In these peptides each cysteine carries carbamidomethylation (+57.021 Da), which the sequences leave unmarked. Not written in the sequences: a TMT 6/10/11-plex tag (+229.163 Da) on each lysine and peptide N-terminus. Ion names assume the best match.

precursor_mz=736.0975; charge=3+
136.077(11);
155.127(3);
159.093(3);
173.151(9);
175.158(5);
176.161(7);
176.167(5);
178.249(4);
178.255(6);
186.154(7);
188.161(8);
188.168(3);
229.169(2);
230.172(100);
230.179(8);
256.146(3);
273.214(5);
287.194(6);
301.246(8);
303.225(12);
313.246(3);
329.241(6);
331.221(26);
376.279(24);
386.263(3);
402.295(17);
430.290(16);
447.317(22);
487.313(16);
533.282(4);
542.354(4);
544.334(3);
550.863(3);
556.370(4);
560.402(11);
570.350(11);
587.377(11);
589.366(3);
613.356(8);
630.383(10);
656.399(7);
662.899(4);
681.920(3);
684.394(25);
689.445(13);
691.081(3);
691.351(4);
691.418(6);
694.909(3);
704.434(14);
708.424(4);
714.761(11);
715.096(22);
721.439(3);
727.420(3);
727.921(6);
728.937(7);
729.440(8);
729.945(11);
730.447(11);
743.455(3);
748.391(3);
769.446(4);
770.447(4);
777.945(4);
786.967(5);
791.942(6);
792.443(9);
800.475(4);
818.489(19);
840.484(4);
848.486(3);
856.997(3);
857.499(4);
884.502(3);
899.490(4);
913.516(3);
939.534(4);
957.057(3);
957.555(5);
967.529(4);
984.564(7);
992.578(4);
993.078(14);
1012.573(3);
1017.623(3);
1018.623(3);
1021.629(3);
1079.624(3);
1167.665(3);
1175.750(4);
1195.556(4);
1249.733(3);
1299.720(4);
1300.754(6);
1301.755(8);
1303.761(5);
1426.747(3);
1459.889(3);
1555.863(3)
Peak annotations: W immonium 159.093; whole tag 230.172; a1+ 303.225; b1+ 331.221; y1+ 376.279; a2+ 402.295; b2+ 430.290; y2+ 447.317; b3+ 487.313; y3+ 560.402; b4-CH4SO+ 570.350; b5-CH4SO+ 684.394; y4+ 689.445; prec-CH4SO+++ 714.761; prec-CH4SO+++ 13C 715.096; y8-NH3++ 721.439; int KEEI 729.440; y8++ 729.945; y8++ 13C 730.447; b5+ 748.391; int PWKE 770.447; y9++ 786.967; y5-H2O+ 800.475; y5+ 818.489; int PWKEE 899.490; b7-CH4SO+ 967.529; int PWKEEI 1012.573; y6+ 1175.750
What it could be:
1. TVGM[+15.9949]NPWKEEIAK (firm)
Precursor mass error: +12.3 ppm
Backbone bonds with an ion: 11 of 12
Protein: Malate dehydrogenase (Oxaloacetate-decarboxylating) (NADP(+)) (Dhaf_3085, B8G047)
Protein positions: 231-243
Species: Desulfitobacterium hafniense
Observed mass: 2205.271 Da

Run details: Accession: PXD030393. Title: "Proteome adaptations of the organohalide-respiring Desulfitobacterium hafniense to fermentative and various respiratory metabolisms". Organism: Desulfitobacterium hafniense DCB-2. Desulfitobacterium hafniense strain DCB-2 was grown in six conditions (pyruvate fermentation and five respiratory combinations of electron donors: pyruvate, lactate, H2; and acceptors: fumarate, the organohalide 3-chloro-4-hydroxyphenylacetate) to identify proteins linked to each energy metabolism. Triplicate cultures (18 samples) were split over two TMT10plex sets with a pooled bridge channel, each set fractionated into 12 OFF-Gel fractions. Recorded for this sample: strain: DCB-2; material: cells; extract: OFF-Gel peptide fraction; fraction: 07. Proteins were proteolysed with trypsin. Data were collected with HCD fragmentation on Orbitrap Fusion Lumos.